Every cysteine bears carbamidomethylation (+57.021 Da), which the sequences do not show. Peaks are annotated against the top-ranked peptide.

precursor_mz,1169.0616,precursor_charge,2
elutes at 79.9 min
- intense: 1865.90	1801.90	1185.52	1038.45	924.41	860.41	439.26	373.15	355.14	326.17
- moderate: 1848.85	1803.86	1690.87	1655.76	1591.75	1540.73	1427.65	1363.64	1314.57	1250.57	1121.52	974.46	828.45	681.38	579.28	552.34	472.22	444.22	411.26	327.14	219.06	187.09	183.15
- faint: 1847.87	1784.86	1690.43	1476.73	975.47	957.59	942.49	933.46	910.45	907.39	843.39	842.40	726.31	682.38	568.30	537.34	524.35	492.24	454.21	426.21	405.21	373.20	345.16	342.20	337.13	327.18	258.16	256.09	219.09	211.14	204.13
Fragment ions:
204.13 → y2+
405.21 → y4+
492.24 → y5+
579.28 → y6+
726.31 → y7+
924.41 → y9+
1038.45 → y10+
1185.52 → y11+
1314.57 → y12+
1427.65 → y13+
1540.73 → y14+
1655.76 → y15+
1865.90 → y17+
933.46 → y17++
373.15 → b3+
472.22 → b4+
910.45 → b8+
860.41 → y9-CH4SO+
907.39 → y9-NH3+
1121.52 → y11-CH4SO+
1250.57 → y12-CH4SO+
1363.64 → y13-CH4SO+
1476.73 → y14-CH4SO+
1801.90 → y17-CH4SO+
1847.87 → y17-H2O+
1848.85 → y17-NH3+
974.46 → y18-NH3++
355.14 → b3-H2O+
454.21 → b4-H2O+
345.16 → a3+
444.22 → a4+
183.15 → int(PI-CO)
211.14 → int(PI)
326.17 → int(PID)
342.20 → int(IDI)
439.26 → int(PIDI)
552.34 → int(PIDIL)
681.38 → int(PIDILE)
Match: EGWVPIDILEFNPTM[Oxidation]SSSNGK
Certainty: 0.99
Next best: n/a
Mods: oxidation on M15; Molecular formula: C103H157N25O35S; Monoisotopic mass: 2336.0995 Da; Share of listed intensity explained: 80%; Protein: Protein Obscurin (Obsc, A8DYP0); Residues: 58-78; Protein's organism: Drosophila melanogaster; Neutral mass: 2336.109 Da; Stretches of unproven order: E1-W3, P5-I6, P13-T14, S18-N19, G20-K21

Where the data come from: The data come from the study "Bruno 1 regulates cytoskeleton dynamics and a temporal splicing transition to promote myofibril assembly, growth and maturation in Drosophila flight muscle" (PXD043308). Source species: Drosophila melanogaster. Recorded for this sample: material: flight muscle. Enzyme: trypsin. The spectra come from Q Exactive HF, and fragmentation was by HCD.